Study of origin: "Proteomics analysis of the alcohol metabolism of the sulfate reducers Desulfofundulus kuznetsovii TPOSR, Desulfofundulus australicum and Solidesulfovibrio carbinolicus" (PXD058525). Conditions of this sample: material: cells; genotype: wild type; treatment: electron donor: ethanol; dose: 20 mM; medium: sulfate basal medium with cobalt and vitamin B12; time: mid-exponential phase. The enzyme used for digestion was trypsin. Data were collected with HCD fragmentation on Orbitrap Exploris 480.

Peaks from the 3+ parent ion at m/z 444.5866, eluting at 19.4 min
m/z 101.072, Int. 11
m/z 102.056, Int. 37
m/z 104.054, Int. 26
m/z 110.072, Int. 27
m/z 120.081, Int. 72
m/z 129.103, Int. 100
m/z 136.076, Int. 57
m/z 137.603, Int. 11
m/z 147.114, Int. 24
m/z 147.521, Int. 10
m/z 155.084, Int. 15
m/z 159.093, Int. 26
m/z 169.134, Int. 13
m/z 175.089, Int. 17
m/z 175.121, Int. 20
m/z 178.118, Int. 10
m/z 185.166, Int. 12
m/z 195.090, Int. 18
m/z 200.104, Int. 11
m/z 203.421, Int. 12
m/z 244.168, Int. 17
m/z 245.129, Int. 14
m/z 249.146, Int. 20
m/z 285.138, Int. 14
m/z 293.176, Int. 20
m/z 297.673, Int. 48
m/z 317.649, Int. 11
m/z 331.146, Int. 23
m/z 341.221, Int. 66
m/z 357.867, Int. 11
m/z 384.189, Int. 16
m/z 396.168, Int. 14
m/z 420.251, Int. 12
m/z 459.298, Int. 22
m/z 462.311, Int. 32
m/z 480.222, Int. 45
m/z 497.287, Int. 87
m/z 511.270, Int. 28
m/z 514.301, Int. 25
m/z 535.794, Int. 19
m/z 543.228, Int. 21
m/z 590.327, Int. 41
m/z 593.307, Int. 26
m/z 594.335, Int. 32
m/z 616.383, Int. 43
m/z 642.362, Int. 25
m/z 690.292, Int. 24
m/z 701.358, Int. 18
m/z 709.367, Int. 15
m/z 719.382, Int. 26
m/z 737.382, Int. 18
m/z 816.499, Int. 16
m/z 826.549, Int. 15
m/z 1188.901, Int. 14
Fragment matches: y1 +K = 147.11 | y4 +AQL = 459.30 | y5 +M = 590.33 | y6 +E = 719.38 | y10++ = 594.34 | b5 = 514.30 | b11++ = 593.31 | y1-H2O = 129.10 | y6-H2O = 701.36 | imm Q = 101.07 | imm E = 102.06 | imm M = 104.05
Best match: SGKLQVEMAQLK (confident, 99%)
Mods: none; Formula: C57H102N16O18S; Calculated monoisotopic mass: 1330.7279 Da; Explained intensity: 28%; Observed mass: 1330.738 Da